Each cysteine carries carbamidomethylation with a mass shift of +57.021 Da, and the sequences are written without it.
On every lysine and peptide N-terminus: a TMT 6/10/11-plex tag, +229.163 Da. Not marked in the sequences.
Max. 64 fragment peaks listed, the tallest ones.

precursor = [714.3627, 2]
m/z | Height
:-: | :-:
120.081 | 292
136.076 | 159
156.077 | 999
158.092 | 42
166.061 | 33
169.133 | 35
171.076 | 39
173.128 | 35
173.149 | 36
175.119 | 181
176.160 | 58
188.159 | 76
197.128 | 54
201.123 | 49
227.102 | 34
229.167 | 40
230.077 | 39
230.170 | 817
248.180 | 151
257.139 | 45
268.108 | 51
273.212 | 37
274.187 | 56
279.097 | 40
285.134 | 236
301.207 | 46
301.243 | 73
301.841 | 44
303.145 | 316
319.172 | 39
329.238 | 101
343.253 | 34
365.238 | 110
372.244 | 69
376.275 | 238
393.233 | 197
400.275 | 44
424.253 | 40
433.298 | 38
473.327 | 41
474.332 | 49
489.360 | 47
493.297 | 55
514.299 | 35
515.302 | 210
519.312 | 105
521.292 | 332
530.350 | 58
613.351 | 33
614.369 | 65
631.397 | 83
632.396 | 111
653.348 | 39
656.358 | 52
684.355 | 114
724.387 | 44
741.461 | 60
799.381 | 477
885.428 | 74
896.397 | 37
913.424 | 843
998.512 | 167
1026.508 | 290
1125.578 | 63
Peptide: YQYDNLVFH
Conf.: high
Monoisotopic mass: 1426.7084 Da; Error: +1.7 ppm; Source protein: Hemocyanin type 1 (A0A7R6RYX0); Neutral mass: 1426.711 Da; Residues the ladder does not order: none
Fragment assignments: [(156.077, "y1+"), (303.145, "y2+"), (515.302, "y4+"), (393.233, "b1+"), (521.292, "b2+"), (684.355, "b3+"), (799.381, "b4+"), (913.424, "b5+"), (1026.508, "b6+"), (1125.578, "b7+"), (285.134, "y2-H2O+"), (896.397, "b5-NH3+"), (365.238, "a1+"), (493.297, "a2+"), (656.358, "a3+"), (885.428, "a5+"), (998.512, "a6+"), (230.077, "internal-DN"), (279.097, "internal-YD"), (120.081, "F immonium"), (136.076, "Y immonium"), (230.170, "intact tag")]

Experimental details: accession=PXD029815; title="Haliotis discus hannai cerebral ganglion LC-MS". The specimen is from Haliotis discus hannai. The sample was digested using trypsin. Fragmentation: HCD; instrument: LTQ FT.